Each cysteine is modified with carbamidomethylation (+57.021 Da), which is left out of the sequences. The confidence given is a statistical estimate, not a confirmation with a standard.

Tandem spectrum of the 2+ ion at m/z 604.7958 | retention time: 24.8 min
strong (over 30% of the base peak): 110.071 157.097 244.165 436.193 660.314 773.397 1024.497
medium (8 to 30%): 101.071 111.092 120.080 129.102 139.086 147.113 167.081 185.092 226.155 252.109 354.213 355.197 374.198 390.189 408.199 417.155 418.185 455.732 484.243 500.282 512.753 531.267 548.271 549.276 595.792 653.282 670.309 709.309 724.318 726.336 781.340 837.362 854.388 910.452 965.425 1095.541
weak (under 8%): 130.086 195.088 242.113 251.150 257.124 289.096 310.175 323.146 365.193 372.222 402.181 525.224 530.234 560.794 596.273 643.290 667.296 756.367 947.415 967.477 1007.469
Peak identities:
- 101.07: Imm-Q
- 110.07: Imm-H
- 129.10: y1-H2O
- 130.09: y1-NH3
- 147.11: y1
- 157.10: a2
- 167.08: b2-H2O
- 185.09: b2
- 195.09: internal GH
- 226.16: y2-H2O
- 242.11: b3
- 244.17: y2
- 251.15: internal HL
- 252.11: internal GGH
- 257.12: internal QQ
- 289.10: internal CQ
- 323.15: internal AGGH
- 354.21: y3-H2O
- 355.20: y3-NH3
- 365.19: internal GGHL
- 372.22: y3
- 402.18: internal LCQ
- 408.20: a5
- 417.16: internal CQQ
- 418.19: b5-H2O
- 436.19: b5
- 455.73: y7²⁺
- 484.24: y8²⁺
- 500.28: y4
- 512.75: y9²⁺
- 531.27: b6-H2O
- 548.27: y10²⁺
- 549.28: b6
- 595.79: parent-H2O²⁺
- 643.29: y5-NH3
- 660.31: y5
- 709.31: b7
- 756.37: y6-NH3
- 773.40: y6
- 837.36: b8
- 910.45: y7
- 947.42: b9-H2O
- 965.43: b9
- 967.48: y8
- 1007.47: y9-NH3
- 1024.50: y9
- 1095.54: y10
Hits:
1. (ac)-AAGGHLCQQPK [confident, 99%]
Theoretical neutral mass: 1207.5768 Da; Error: +0.2 ppm; Intensity explained: 82%; Bond coverage: 10 of 10; Protein match: Mucin-5B (MUC5B, Q9HC84); Protein positions: 1535-1545; Taxon: Homo sapiens; Measured neutral mass: 1207.577 Da

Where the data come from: The sample derives from Homo sapiens. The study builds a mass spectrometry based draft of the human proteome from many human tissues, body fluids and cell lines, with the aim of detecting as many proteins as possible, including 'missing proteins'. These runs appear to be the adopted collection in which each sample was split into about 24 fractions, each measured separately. Cleaved with trypsin. Fragment ions were generated by HCD.